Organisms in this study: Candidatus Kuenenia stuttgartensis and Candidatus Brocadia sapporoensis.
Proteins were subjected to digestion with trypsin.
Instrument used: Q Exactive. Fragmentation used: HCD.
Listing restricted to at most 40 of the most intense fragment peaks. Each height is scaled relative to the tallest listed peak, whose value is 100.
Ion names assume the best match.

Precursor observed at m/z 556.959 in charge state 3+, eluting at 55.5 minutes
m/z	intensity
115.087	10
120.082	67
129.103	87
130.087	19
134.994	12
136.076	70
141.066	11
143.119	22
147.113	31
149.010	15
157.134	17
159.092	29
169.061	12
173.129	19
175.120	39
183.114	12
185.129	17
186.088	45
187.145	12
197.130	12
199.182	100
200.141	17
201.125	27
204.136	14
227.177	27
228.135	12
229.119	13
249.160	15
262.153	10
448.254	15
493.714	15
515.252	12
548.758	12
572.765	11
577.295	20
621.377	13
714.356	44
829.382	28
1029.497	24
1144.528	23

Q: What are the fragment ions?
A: 175.120 [y1], 199.182 [a2], 227.177 [b2], 262.153 [y2], 448.254 [y4], 515.252 [y9^2], 572.765 [y10^2], 577.295 [y5], 714.356 [y6], 829.382 [y7], 1029.497 [y9], 1144.528 [y10]

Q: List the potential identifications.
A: IIANLDSIDHESVSR
Estimated probability: 0.99

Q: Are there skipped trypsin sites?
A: The peptide contains none.